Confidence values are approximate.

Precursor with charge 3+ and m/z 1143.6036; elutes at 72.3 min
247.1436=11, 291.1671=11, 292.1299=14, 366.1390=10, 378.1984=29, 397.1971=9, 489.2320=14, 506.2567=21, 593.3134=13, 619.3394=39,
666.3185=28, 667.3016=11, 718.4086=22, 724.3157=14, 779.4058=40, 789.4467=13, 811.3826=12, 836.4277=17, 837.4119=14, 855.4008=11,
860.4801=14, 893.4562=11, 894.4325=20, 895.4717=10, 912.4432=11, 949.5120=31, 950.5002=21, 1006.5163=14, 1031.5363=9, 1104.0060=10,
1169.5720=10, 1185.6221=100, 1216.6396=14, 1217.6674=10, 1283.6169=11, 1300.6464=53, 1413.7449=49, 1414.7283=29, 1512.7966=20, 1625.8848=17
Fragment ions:
291.1671	y3
378.1984	y4
506.2567	y5
619.3394	y6
718.4086	y7
789.4467	y8
860.4801	y9
1185.6221	y12
593.3134	y12^2+
1300.6464	y13
1413.7449	y14
1512.7966	y15
1625.8848	y16
247.1436	b2
666.3185	b5
779.4058	b6
836.4277	b7
949.5120	b8
489.2320	y5-NH3
1283.6169	y13-NH3
292.1299	int. YQ
Proposed peptide: FVYQQIGLGPIEEDTILVIDPNNAAVLQSSGK
Conf.: 0.99
Modifications: none
Chemical formula: C154H246N38O50
Error: +0.4 ppm
Explained intensity: 69%
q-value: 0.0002
Source protein: Peptidyl-glycine alpha-amidating monooxygenase (PAM, P19021)
Position in protein: 544-575
Residues whose order the peaks leave open: F1-V2, Y3-Q5, G9-I16, P21-N23, S30-K32

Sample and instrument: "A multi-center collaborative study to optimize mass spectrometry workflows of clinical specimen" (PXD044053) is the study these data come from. The sample analysed here came from Homo sapiens. The peptides result from digestion with trypsin. Fragmentation was done with HCD.